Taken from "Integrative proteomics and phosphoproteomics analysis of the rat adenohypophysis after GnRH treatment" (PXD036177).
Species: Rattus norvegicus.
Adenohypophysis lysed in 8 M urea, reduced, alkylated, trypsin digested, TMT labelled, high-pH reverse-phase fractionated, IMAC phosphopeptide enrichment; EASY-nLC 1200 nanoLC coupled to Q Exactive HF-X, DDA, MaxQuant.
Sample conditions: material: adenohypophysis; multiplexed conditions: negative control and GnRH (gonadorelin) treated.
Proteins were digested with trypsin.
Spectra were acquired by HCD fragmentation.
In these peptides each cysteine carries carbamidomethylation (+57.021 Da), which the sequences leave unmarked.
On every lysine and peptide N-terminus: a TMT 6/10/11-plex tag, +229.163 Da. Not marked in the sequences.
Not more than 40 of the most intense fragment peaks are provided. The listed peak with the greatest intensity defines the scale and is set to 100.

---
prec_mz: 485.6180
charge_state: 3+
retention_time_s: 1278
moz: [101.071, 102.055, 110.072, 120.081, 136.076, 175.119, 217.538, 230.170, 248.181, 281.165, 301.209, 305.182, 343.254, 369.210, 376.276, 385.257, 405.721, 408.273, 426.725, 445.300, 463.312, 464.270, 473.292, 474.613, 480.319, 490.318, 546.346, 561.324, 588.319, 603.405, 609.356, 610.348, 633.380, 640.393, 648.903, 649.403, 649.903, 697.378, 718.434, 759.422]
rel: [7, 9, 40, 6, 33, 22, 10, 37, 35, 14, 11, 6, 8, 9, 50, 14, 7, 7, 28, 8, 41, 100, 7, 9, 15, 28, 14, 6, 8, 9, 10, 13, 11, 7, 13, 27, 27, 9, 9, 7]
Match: LHEQDLNK [high]
Mass error: +1.9 ppm
Source protein: Family with sequence similarity 184, member A (Fam184a, A0A8I5ZS46)
Residues: 941-948
Measured neutral mass: 1453.832 Da
Stretches of unproven order: none
Marked peaks: 376.276 y1 | 490.318 y2 | 603.405 y3 | 718.434 y4 | 343.254 b1 | 480.319 b2 | 609.356 b3 | 305.182 b3++ | 369.210 b4++ | 426.725 b5++ | 473.292 y2-NH3 | 101.071 Q immonium | 102.055 E immonium | 110.072 H immonium | 230.170 whole tag